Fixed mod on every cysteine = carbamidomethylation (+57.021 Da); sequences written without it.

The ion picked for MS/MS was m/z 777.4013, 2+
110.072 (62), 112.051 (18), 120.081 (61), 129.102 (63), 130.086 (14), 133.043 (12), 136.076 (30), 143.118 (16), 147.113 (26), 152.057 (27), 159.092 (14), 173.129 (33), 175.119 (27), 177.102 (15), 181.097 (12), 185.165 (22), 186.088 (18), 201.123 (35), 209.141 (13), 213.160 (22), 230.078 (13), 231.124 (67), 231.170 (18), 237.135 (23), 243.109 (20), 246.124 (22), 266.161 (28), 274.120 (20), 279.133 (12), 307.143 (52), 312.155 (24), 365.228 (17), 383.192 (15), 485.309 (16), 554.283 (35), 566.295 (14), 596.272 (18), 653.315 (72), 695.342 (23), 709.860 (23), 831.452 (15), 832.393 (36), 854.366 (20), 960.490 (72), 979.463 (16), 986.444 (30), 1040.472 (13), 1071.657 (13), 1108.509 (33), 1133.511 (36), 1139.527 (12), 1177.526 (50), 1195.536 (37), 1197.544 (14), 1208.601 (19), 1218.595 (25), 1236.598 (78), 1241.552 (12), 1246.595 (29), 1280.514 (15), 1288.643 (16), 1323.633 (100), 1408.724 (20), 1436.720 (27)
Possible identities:
1. KHVELSHEFESLV (very strong, 99%)
Formula: C70H108N18O22
Calculated monoisotopic mass: 1552.7886 Da
Share of listed intensity explained: 39%
Backbone bonds with an ion: 8 of 12
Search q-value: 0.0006
Source protein: Aromatic-L-amino-acid decarboxylase (Ddc, O88533)
Fragment ions: 110.072 (imm(H)), 120.081 (imm(F)), 213.160 (y2-H2O), 231.170 (y2), 266.161 (b2), 365.228 (b3), 554.283 (b9²⁺), 653.315 (b11-H2O²⁺), 709.860 (b12-H2O²⁺), 831.452 (b7), 960.490 (b8), 1208.601 (a10), 1218.595 (b10-H2O), 1236.598 (b10), 1288.643 (y11), 1323.633 (b11), 1408.724 (a12), 1436.720 (b12)

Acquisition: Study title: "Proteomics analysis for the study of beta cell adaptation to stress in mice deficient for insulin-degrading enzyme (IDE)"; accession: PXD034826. The sample was obtained from Mus musculus. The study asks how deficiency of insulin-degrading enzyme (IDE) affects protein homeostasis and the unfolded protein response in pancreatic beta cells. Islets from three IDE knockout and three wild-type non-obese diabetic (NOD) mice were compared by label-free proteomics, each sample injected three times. Enzymatic digestion was performed using trypsin. The experiment used timsTOF as its mass spectrometer. Processing: isotope clusters collapsed and converted to charge 1; other peaks left as measured.